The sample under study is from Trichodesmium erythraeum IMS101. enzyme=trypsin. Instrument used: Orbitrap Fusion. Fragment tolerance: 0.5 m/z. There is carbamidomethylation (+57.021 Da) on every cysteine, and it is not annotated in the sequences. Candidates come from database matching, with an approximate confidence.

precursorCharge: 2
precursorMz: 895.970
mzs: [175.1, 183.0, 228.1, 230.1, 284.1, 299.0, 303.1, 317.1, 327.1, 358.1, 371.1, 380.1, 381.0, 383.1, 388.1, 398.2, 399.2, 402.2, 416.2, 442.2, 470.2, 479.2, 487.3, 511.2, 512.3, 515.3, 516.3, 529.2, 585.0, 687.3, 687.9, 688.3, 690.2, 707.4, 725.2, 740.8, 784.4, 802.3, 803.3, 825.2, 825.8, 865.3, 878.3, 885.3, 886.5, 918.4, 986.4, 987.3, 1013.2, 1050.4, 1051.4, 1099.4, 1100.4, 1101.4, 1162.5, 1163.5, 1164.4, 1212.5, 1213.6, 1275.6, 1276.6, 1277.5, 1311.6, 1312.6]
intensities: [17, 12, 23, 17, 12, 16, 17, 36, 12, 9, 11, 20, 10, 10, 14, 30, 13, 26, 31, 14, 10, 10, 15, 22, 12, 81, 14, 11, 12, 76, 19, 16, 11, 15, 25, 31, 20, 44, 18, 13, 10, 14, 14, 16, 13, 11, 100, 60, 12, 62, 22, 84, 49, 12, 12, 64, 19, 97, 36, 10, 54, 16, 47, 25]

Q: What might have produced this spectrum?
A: VSTGAVLLTM[+15.9949]DGDLVQR, very strong

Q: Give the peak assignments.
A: 175.1 is y1; 303.1 is y2; 402.2 is y3; 515.3 is y4; 687.3 is y6; 802.3 is y7; 1050.4 is y9; 1163.5 is y10; 1276.6 is y11; 416.2 is b5; 784.4 is y7-H2O; 327.1 is b4-H2O; 398.2 is b5-H2O; 388.1 is a5; 487.3 is a6; 516.3 is y4+i; 803.3 is y7+i; 1051.4 is y9+i; 1164.4 is y10+i; 1277.5 is y11+i

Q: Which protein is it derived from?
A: DNA-directed RNA polymerase subunit beta' (rpoC2, Q110H3), residues 1003 to 1019.

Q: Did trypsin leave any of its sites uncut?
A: No, none.